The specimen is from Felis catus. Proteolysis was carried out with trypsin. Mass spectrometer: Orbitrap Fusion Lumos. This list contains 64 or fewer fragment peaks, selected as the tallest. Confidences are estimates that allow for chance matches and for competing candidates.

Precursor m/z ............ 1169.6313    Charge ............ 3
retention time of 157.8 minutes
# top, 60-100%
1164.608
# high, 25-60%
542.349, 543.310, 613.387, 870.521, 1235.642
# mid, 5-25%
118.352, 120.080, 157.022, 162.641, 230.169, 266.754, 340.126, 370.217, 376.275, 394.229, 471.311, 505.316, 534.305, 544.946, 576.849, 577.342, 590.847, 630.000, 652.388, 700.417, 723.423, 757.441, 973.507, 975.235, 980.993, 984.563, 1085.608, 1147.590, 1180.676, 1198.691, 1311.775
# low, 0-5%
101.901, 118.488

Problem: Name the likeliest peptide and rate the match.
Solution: [+229.1629]-AAVAASGLNTLLEGDGQFTLLAPTNEAFEK[+229.1629]
Match confidence: 99%

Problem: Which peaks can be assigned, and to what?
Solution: 1164.608 = y8, 1235.642 = y9, 613.387 = b5, 870.521 = b8, 542.349 = b4, 757.441 = b7, 1198.691 = b11, 230.169 = cleaved tag, 1311.775 = b12, 1085.608 = b10, 984.563 = b9, 652.388 = y3, 505.316 = y2, 471.311 = b3, 700.417 = b6, 376.275 = y1, 1147.590 = y8-NH3, 723.423 = y4, 1180.676 = b11-H2O, 120.080 = imm F

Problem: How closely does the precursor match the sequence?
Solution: The calculated m/z equals 1169.6309; accordingly, the error equals +0.3 ppm.

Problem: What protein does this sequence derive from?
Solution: Transforming growth factor-beta-induced protein ig-h3 (TGFBI, A0ABI7XWC1), residues 258 to 287.

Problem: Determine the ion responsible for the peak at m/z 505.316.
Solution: It is y2 at m/z 505.316: the last 2 residues (EK), charge 1+.